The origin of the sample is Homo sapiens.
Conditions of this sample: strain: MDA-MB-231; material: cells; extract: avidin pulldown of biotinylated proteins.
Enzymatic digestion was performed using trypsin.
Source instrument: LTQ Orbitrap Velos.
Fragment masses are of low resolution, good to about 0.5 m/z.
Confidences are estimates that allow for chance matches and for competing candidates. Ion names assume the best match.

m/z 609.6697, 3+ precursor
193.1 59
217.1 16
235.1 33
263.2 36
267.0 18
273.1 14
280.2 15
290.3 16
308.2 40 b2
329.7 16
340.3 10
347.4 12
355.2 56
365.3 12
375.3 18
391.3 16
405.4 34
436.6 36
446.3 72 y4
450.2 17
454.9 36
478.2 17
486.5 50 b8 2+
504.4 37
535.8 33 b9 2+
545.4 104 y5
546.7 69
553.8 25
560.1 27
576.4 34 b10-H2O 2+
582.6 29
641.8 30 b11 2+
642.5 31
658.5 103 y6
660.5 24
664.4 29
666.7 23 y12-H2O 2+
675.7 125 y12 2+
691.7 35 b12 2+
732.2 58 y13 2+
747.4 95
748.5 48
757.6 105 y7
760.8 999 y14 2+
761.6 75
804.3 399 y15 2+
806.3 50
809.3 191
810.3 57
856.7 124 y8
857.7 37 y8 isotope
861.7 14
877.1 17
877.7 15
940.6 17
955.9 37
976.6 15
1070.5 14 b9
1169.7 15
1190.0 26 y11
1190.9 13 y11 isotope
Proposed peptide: [Carbamidomethyl]-YSGLC[Carbamidomethyl]PHVVVLVATVR
Assignment confidence: 85%
Modifications: carbamidomethylation on the N-terminus and carbamidomethylation on C5
Elemental formula: C82H135N23O22S
Share of listed intensity explained: 63%
Cleavages seen: 10 of 15
Source protein: C-1-tetrahydrofolate synthase, cytoplasmic (MTHFD1, P11586)
Species: Homo sapiens
Neutral mass: 1825.987 Da